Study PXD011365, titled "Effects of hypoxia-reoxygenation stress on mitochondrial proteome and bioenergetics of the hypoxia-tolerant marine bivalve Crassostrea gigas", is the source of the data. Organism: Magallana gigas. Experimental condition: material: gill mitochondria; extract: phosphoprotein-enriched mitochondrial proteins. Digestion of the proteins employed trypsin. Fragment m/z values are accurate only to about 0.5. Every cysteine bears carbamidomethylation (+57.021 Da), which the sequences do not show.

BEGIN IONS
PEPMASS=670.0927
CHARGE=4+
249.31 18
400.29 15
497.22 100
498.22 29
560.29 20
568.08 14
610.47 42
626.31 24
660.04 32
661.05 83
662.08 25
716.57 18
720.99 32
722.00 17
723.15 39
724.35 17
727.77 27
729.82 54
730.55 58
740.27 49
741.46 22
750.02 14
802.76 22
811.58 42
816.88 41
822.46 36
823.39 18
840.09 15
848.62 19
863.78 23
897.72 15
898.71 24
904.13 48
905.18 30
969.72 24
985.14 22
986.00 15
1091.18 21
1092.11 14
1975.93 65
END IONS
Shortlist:
- VISLTDDTSKVSLVYGQMNEPPGAR (confidence 99%)
Modified residues: none
Calculated mass: 2676.3429 Da
Error: -0.4 ppm
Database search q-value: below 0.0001
Precursor neutral mass: 2676.342 Da
Labelled peaks: [(249.31, "y5++"), (400.29, "y4"), (497.22, "y5"), (498.22, "y5 M+1"), (610.47, "y11++"), (626.31, "y6"), (660.04, "y12++"), (716.57, "y13++"), (720.99, "b14-H2O++"), (729.82, "b14++"), (740.27, "y7"), (741.46, "y7 M+1"), (802.76, "b15-H2O++ or b15-NH3++"), (811.58, "b15++"), (822.46, "y23+++"), (840.09, "b16++"), (904.13, "b17++"), (969.72, "b18++"), (1091.18, "b20++")]